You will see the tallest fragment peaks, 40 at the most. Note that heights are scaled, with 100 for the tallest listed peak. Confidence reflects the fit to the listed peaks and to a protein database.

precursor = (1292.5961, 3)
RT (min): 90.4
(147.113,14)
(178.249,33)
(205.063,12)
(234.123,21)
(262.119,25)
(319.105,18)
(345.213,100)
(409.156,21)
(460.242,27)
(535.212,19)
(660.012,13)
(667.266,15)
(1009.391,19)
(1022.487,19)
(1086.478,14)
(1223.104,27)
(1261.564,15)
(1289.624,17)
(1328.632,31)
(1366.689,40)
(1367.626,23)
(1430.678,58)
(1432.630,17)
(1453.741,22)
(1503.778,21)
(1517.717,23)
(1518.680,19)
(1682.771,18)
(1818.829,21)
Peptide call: NFM[Oxidation]GNSFETISSTGSNAAIIHYSPPVENSSM[Oxidation]IDPTK (confidence 0.90)
Modifications: oxidation on M3 and oxidation on M31
Calculated monoisotopic mass: 3874.7666 Da
Precursor mass error: -0.0 ppm
Explained intensity: 55%
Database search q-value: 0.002
Neutral mass: 3874.766 Da
Order not fixed by the main ion series: N1-F2, G4-T13, G14-A18, I19-Y22, P24-I32, P34-T35
Ion assignments:
(147.113,14) y1
(178.249,33) unassigned
(205.063,12) int M[Oxidation]G
(234.123,21) a2
(262.119,25) b2
(319.105,18) int M[Oxidation]GN
(345.213,100) y3
(409.156,21) b3
(460.242,27) y4
(535.212,19) unassigned
(660.012,13) unassigned
(667.266,15) unassigned
(1009.391,19) unassigned
(1022.487,19) y18^2
(1086.478,14) unassigned
(1223.104,27) unassigned
(1261.564,15) unassigned
(1289.624,17) unassigned
(1328.632,31) unassigned
(1366.689,40) y13-CH4SO
(1367.626,23) unassigned
(1430.678,58) y13
(1432.630,17) b13
(1453.741,22) unassigned
(1503.778,21) unassigned
(1517.717,23) y14
(1518.680,19) unassigned
(1682.771,18) unassigned
(1818.829,21) unassigned

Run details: The enzyme used for digestion was trypsin. Tandem mass spectra were obtained by HCD.